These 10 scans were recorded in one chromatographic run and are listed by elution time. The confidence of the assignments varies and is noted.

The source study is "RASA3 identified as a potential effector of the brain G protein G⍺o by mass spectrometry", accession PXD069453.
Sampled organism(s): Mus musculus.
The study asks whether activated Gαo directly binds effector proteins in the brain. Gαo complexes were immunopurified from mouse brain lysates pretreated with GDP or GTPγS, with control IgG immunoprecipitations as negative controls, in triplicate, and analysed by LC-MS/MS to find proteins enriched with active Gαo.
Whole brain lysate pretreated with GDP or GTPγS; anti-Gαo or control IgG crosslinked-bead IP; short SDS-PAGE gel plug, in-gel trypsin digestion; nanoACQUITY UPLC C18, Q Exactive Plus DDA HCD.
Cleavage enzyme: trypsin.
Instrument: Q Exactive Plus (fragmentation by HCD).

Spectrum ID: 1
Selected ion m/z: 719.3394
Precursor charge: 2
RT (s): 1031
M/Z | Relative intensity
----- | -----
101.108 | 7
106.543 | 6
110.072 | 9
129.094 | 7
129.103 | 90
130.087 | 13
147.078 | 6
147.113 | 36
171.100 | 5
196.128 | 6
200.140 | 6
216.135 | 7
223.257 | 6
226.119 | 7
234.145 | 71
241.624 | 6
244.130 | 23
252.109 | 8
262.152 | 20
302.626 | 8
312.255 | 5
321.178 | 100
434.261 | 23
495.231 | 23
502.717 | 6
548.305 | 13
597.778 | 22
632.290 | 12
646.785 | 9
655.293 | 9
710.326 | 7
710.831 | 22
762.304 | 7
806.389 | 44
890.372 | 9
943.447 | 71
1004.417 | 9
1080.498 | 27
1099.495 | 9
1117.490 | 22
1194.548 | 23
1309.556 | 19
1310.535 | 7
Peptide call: KN[Deamidated]NHHEENISSK
Chance of being right: 99%
Mods: deamidation on N2
Elemental formula: C58H92N20O23
Precursor error: -0.1 ppm
Residues whose order the peaks leave open: none
Fragment annotation: 147.113 y1 | 234.145 y2 | 321.178 y3 | 434.261 y4 | 548.305 y5 | 806.389 y7 | 943.447 y8 | 1080.498 y9 | 1194.548 y10 | 597.778 y10²⁺ | 655.293 y11²⁺ | 244.130 b2 | 495.231 b4 | 632.290 b5 | 890.372 b7 | 1004.417 b8 | 502.717 b8²⁺ | 1117.490 b9 | 129.103 y1-H2O | 130.087 y1-NH3 | 646.785 y11-NH3²⁺ | 226.119 b2-H2O | 1099.495 b9-H2O | 101.108 a1 | 216.135 a2 | 710.326 p-H2O²⁺ | 710.831 p-NH3²⁺ | 252.109 internal NH | 110.072 H immonium

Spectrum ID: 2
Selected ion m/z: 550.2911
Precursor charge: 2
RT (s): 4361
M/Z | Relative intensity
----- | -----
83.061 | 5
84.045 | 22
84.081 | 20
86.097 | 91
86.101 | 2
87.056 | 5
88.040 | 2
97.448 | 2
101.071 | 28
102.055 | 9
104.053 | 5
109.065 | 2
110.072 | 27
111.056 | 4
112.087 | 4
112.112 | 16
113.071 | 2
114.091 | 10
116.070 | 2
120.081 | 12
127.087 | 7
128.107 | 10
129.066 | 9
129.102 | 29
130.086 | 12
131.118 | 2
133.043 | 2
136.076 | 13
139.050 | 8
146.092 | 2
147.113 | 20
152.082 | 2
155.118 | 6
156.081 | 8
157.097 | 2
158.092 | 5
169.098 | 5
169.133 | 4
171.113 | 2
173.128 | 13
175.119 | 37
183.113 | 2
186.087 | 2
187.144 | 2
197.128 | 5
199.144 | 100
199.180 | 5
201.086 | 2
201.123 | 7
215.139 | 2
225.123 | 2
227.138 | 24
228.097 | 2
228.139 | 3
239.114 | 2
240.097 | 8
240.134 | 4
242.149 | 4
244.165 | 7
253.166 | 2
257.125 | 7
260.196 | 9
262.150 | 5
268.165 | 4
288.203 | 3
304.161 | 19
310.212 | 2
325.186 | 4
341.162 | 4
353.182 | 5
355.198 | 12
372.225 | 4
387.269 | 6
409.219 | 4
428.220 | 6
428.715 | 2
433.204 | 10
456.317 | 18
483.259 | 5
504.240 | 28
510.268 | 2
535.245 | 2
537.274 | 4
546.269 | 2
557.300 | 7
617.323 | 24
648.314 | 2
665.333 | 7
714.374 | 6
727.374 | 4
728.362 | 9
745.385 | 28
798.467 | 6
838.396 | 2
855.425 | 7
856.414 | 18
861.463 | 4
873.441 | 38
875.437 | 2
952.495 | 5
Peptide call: [Delta:H(2)C(2)]-SLQQLAEER
Chance of being right: 75%
Close rivals: something else (confidence 25%)
Fragment annotation: 175.119 y1 | 304.161 y2 | 433.204 y3 | 504.240 y4 | 617.323 y5 | 745.385 y6 | 873.441 y7 | 227.138 b2 | 355.198 b3 | 483.259 b4 | 158.092 y1-NH3 | 727.374 y6-H2O | 728.362 y6-NH3 | 855.425 y7-H2O | 856.414 y7-NH3 | 428.220 y7-H2O²⁺ | 428.715 y7-NH3²⁺ | 199.144 a2 | 201.086 internal AE | 242.149 internal LQ | 257.125 internal QQ | 84.045 E-H2O immonium | 86.097 L/I immonium | 101.071 Q immonium | 102.055 E immonium | 112.087 R-NH3 immonium

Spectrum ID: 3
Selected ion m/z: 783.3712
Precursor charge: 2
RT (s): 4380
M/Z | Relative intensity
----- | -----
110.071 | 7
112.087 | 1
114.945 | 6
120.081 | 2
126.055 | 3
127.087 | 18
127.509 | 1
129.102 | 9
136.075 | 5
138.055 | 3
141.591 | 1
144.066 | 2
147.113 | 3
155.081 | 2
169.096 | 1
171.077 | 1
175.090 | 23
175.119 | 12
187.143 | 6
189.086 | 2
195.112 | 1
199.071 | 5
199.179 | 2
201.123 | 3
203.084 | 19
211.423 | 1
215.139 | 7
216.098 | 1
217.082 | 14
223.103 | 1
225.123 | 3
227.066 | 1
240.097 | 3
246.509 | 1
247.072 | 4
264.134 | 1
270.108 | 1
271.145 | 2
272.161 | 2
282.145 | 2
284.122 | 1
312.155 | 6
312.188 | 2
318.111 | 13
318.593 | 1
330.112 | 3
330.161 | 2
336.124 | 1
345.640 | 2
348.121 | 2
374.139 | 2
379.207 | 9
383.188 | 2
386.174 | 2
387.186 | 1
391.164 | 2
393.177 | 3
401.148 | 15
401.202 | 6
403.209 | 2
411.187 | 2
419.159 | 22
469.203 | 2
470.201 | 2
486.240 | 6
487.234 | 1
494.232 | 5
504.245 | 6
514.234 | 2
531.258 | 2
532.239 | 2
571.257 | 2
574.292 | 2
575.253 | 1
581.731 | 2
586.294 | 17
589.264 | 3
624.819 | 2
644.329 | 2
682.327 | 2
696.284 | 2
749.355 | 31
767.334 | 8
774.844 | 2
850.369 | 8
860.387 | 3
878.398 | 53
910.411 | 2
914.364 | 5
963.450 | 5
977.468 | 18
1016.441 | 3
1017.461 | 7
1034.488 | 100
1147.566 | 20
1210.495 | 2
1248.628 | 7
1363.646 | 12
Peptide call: AMDTLGVEYGD[Dehydrated]KER
Chance of being right: 65%
Close rivals: AMDTLGVEYGDKE[Dehydrated]R (confidence 15%); something else (confidence 20%)
Same sequence; the site is what is uncertain.
Fragment annotation (best match): 175.119 y1 | 586.294 y5 | 749.355 y6 | 878.398 y7 | 977.468 y8 | 1034.488 y9 | 1147.566 y10 | 574.292 y10²⁺ | 1248.628 y11 | 624.819 y11²⁺ | 1363.646 y12 | 682.327 y12²⁺ | 203.084 b2 | 318.111 b3 | 419.159 b4 | 532.239 b5 | 589.264 b6 | 860.387 y7-H2O | 1017.461 y9-NH3 | 401.148 b4-H2O | 514.234 b5-H2O | 571.257 b6-H2O | 175.090 a2 | 391.164 a4 | 504.245 a5 | 187.143 internal TL-CO | 189.086 internal DT-CO | 199.071 internal DT-H2O | 215.139 internal TL | 217.082 internal DT | 247.072 internal MD | 272.161 internal TLG | 330.112 internal MDT-H2O | 348.121 internal MDT | 387.186 internal DTLG | 112.087 R-NH3 immonium | 136.075 Y immonium

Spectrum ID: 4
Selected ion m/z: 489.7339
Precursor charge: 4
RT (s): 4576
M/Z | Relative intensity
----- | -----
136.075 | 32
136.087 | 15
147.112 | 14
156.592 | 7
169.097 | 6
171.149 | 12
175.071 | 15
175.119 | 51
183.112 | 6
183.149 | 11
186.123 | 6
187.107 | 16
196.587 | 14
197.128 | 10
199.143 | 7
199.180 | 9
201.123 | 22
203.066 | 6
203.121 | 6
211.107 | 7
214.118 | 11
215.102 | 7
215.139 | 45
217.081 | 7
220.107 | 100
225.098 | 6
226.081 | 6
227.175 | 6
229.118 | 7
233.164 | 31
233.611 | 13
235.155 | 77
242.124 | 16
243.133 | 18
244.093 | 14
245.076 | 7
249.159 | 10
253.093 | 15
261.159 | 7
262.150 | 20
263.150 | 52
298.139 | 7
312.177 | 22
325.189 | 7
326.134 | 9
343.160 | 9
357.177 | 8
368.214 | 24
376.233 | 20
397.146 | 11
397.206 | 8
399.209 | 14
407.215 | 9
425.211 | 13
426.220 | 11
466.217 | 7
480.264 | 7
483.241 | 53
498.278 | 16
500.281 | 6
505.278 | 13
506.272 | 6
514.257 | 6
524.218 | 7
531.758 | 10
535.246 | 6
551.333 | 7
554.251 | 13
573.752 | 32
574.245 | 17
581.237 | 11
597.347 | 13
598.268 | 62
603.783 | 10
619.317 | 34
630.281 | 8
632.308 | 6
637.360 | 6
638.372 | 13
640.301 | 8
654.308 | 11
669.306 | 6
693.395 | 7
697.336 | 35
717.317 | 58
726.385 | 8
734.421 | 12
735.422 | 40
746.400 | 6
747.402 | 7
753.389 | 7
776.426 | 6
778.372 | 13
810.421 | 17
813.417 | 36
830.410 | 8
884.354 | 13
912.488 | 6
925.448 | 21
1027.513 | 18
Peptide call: [Delta:H(2)C(2)]-VHLENMGSHDIVDGNHR
Chance of being right: 85%
Close rivals: something else (confidence 15%)
Mods: an acetaldehyde adduct on the N-terminus
Precursor error: -0.2 ppm
Residues whose order the peaks leave open: V1-H2, G7-S8
Fragment annotation: 175.119 y1 | 312.177 y2 | 156.592 y2²⁺ | 426.220 y3 | 483.241 y4 | 242.124 y4²⁺ | 598.268 y5 | 697.336 y6 | 810.421 y7 | 925.448 y8 | 531.758 y9²⁺ | 603.783 y11²⁺ | 669.306 y12²⁺ | 263.150 b2 | 376.233 b3 | 505.278 b4 | 619.317 b5 | 573.752 b10²⁺ | 466.217 y4-NH3 | 233.611 y4-NH3²⁺ | 581.237 y5-NH3 | 717.317 y13-H2O²⁺ | 235.155 a2 | 357.177 internal LEN | 397.146 internal GSHD

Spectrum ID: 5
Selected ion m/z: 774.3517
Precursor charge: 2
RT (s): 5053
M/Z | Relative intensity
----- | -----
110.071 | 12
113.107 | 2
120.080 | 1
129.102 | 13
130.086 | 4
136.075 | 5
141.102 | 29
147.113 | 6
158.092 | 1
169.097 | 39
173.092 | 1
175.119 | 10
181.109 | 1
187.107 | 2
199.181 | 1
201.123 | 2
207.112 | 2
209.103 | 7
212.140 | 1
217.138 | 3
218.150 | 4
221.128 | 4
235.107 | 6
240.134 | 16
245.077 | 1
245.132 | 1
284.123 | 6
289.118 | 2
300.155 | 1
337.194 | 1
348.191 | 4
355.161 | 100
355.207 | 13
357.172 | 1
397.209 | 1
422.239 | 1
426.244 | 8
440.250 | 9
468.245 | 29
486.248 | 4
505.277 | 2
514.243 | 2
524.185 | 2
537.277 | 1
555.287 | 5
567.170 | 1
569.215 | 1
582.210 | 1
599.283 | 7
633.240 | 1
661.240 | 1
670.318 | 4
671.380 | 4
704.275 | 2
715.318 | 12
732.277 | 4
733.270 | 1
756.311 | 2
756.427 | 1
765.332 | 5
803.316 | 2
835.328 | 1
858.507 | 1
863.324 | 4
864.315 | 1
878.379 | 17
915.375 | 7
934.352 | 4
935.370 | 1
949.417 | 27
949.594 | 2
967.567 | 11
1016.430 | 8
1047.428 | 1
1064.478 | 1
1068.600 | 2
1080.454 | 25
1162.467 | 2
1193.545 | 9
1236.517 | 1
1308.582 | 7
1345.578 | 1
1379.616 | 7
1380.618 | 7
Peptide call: [Delta:H(2)C(2)]-AAADLMAYC[Carbamidomethyl]EAHAK
Chance of being right: 90%
Mods: an acetaldehyde adduct on the N-terminus and carbamidomethylation on C9
Precursor error: -1.3 ppm
Residues whose order the peaks leave open: A1-A2
Fragment annotation: 147.113 y1 | 218.150 y2 | 355.207 y3 | 426.244 y4 | 555.287 y5 | 715.318 y6 | 878.379 y7 | 949.417 y8 | 1080.454 y9 | 1193.545 y10 | 1308.582 y11 | 1379.616 y12 | 169.097 b2 | 240.134 b3 | 355.161 b4 | 468.245 b5 | 599.283 b6 | 670.318 b7 | 129.102 y1-H2O | 130.086 y1-NH3 | 201.123 y2-NH3 | 537.277 y5-H2O | 141.102 a2 | 212.140 a3 | 440.250 a5 | 181.109 internal AH-CO | 207.112 internal AY-CO | 209.103 internal AH | 217.138 internal LM-CO | 235.107 internal AY | 245.132 internal LM | 300.155 internal ADL | 110.071 H immonium | 136.075 Y immonium | 1380.618 y12+i

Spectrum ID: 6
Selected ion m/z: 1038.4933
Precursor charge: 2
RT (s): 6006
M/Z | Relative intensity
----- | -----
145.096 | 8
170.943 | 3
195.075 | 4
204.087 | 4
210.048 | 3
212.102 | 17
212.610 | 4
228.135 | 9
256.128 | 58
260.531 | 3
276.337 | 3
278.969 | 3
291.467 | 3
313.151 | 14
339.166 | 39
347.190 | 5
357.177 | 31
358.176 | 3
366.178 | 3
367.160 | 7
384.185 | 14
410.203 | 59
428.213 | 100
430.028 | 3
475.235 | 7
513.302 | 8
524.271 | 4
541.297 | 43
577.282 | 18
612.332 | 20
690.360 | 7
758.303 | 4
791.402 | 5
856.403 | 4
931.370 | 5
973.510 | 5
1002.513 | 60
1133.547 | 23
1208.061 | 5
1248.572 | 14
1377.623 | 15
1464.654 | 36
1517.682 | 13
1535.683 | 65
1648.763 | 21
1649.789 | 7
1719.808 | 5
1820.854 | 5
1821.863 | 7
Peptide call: [Delta:H(2)C(2)]-TQTAIASEDMPNTLTEAEK
Chance of being right: 85%
Close rivals: something else (confidence 15%)
Mods: an acetaldehyde adduct on the N-terminus
Precursor error: -0.4 ppm
Residues whose order the peaks leave open: T1-Q2, P11-N12, T15-E16, A17-K19
Fragment annotation: 347.190 y3 | 577.282 y5 | 690.360 y6 | 791.402 y7 | 1002.513 y9 | 1133.547 y10 | 1248.572 y11 | 1377.623 y12 | 1464.654 y13 | 1535.683 y14 | 1648.763 y15 | 1719.808 y16 | 1820.854 y17 | 256.128 b2 | 357.177 b3 | 428.213 b4 | 541.297 b5 | 612.332 b6 | 1517.682 y14-H2O | 339.166 b3-H2O | 410.203 b4-H2O | 524.271 b5-NH3 | 228.135 a2 | 513.302 a5 | 212.102 internal PN | 313.151 internal PNT | 1821.863 y17+i

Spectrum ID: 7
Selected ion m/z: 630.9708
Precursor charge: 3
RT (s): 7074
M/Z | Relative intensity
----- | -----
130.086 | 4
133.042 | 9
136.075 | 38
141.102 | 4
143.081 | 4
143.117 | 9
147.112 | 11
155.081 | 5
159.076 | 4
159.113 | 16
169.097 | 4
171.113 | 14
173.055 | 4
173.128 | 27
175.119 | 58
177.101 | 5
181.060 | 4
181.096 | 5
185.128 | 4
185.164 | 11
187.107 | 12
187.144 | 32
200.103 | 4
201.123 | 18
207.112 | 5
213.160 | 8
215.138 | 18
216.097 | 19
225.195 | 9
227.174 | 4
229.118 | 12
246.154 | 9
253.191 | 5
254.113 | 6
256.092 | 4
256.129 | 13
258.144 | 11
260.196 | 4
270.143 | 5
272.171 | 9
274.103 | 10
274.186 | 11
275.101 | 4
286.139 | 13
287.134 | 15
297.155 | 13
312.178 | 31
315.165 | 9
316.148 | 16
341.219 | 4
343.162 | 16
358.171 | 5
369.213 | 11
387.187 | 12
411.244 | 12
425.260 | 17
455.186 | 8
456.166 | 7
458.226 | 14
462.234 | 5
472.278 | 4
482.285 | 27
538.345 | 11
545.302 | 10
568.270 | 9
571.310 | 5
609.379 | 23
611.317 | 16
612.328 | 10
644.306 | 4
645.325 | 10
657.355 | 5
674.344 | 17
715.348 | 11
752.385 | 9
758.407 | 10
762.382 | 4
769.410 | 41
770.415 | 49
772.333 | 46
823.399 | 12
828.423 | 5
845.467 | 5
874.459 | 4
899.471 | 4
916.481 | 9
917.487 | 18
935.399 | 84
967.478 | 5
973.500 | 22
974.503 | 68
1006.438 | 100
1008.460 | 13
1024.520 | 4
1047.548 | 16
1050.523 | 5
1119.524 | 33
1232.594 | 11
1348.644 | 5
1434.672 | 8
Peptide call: unidentified

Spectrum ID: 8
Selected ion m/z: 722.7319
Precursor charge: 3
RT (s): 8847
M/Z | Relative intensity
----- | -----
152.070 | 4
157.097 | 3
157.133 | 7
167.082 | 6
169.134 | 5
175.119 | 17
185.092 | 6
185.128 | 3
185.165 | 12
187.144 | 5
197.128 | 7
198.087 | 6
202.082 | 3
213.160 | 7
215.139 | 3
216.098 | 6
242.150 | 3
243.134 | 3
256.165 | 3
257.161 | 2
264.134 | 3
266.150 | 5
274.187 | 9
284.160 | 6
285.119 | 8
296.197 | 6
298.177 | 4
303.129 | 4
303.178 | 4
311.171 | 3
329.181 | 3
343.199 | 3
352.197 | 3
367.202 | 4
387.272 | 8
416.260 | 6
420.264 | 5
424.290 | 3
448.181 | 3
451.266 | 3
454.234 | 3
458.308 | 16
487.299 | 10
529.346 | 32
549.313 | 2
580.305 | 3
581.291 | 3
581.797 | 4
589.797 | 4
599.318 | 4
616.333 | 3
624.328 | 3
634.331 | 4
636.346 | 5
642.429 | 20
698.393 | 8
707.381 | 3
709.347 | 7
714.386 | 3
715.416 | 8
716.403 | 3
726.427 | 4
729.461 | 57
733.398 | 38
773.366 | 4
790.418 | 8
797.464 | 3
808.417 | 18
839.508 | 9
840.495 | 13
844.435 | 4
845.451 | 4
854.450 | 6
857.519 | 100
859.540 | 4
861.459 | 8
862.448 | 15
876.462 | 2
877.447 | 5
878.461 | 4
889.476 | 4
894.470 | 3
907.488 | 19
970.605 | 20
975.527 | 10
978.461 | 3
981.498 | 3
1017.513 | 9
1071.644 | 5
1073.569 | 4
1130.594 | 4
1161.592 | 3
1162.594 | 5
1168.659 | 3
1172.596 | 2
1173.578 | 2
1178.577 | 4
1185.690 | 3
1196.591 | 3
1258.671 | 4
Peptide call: unknown

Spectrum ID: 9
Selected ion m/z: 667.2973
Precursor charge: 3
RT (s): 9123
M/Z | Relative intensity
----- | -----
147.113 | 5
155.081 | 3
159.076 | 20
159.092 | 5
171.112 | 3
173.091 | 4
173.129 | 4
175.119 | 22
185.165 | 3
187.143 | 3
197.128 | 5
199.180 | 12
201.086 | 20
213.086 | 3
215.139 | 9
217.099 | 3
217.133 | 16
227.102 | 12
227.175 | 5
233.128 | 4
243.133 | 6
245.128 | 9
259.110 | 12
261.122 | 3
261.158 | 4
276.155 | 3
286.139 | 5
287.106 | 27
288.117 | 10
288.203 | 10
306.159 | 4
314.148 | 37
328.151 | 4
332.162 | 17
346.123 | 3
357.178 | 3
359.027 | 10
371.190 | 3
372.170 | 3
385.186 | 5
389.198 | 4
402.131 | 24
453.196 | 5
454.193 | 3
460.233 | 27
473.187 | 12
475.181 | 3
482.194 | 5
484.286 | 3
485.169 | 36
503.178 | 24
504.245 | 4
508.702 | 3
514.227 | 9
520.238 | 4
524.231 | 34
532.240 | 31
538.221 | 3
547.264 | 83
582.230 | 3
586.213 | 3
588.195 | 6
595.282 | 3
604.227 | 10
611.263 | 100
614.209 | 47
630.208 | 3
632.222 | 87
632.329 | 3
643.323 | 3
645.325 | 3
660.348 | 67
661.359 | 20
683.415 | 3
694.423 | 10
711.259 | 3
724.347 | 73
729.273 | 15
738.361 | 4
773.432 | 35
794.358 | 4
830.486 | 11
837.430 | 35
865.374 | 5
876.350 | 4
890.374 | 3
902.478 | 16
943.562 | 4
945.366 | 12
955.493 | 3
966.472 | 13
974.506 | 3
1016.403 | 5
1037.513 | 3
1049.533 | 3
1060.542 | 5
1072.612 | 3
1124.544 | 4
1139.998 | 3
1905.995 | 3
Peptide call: [Delta:H(2)C(2)]-MEDTEPFSAELLSAM[Oxidation]MR
Chance of being right: 85%
Close rivals: something else (confidence 15%)
Mods: an acetaldehyde adduct on the N-terminus and oxidation on M15
Precursor error: -1.8 ppm
Residues whose order the peaks leave open: M1-E2
Fragment annotation: 175.119 y1 | 306.159 y2 | 453.196 y3 | 227.102 y3²⁺ | 524.231 y4 | 611.263 y5 | 724.347 y6 | 837.430 y7 | 966.472 y8 | 1037.513 y9 | 1124.544 y10 | 287.106 b2 | 402.131 b3 | 503.178 b4 | 632.222 b5 | 729.273 b6 | 876.350 b7 | 389.198 y3-CH4SO | 460.233 y4-CH4SO | 547.264 y5-CH4SO | 660.348 y6-CH4SO | 773.432 y7-CH4SO | 902.478 y8-CH4SO | 1060.542 y10-CH4SO | 485.169 b4-H2O | 614.209 b5-H2O | 711.259 b6-H2O | 945.366 b8-H2O | 1016.403 b9-H2O | 259.110 a2 | 604.227 a5 | 159.076 internal SA | 173.091 internal AE-CO | 199.180 internal LL-CO | 201.086 internal AE | 215.139 internal EL-CO | 217.133 internal PF-CO | 227.175 internal LL | 243.133 internal EL | 245.128 internal PF | 288.117 internal SAE | 314.148 internal PFS-H2O | 328.151 internal TEP | 332.162 internal PFS | 346.123 internal EDT | 532.240 internal PFSAE | 645.325 internal PFSAEL

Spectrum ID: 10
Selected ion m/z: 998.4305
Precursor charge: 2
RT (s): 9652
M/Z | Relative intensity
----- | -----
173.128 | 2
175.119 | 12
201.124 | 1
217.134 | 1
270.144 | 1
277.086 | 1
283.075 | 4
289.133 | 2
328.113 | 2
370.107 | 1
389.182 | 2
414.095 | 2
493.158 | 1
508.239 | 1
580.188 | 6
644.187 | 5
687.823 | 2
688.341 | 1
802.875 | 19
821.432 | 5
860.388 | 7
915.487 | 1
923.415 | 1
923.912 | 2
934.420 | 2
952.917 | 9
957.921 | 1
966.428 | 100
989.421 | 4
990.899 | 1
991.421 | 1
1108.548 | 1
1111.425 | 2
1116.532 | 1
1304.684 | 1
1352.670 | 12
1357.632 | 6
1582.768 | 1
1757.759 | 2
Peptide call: M[Oxidation]EDTEPFSAELLSAMMR plus a sodium ion in place of a proton (+21.982 Da), site not determined
Chance of being right: 40%
Close rivals: something else (confidence 60%)
Fragment annotation: 175.119 y1 | 508.239 y4 | 821.432 y7 | 1108.548 y10 | 1352.670 y12 | 1582.768 y14 | 860.388 y15²⁺ | 277.086 b2 | 414.095 b3 | 644.187 b5 | 289.133 y2-NH3 | 580.188 b5-CH4SO | 1111.425 b10-CH4SO | 966.428 p-CH4SO²⁺ | 989.421 p-H2O²⁺